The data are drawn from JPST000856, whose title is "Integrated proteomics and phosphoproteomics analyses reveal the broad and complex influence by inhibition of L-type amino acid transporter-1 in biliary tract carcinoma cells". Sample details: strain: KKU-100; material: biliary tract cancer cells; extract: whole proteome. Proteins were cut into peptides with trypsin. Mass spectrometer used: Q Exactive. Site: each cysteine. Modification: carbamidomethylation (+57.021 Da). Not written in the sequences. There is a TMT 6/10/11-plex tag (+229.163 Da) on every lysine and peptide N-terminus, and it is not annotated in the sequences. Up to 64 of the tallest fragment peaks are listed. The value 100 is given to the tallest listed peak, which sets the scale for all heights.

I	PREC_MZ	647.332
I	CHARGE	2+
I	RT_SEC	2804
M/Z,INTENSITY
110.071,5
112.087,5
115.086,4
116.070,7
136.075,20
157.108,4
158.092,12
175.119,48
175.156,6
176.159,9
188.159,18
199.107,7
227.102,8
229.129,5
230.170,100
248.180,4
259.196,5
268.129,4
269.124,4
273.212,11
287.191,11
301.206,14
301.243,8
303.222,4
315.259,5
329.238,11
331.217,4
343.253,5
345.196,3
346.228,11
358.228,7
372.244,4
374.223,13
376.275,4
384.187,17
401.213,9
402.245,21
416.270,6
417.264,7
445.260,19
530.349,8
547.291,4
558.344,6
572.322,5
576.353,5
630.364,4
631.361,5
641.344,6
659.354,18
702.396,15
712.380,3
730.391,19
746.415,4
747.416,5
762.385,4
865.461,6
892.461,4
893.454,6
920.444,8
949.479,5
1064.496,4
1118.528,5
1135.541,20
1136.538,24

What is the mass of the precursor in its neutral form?
Computed: 1292.649 Da. Method: (m/z − 1.00728) × 2.

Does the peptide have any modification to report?
No.

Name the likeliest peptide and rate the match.
GSPTSAYPER [good, 90%]

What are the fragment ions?
| m/z | ion |
|---|---|
| 175.119 | y_1 |
| 401.213 | y_3 |
| 920.444 | y_8 |
| 287.191 | b_1 |
| 374.223 | b_2 |
| 572.322 | b_4 |
| 659.354 | b_5 |
| 730.391 | b_6 |
| 893.454 | b_7 |
| 157.108 | y_1-H2O |
| 158.092 | y_1-NH3 |
| 384.187 | y_3-NH3 |
| 641.344 | b_5-H2O |
| 712.380 | b_6-H2O |
| 259.196 | a_1 |
| 346.228 | a_2 |
| 631.361 | a_5 |
| 702.396 | a_6 |
| 865.461 | a_7 |
| 112.087 | imm R-NH3 |
| 136.075 | imm Y |
| 230.170 | tag ion |

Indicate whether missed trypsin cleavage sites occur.
Missed cleavages: none.

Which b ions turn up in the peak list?
b1, b2, b4, b5, b6 and b7.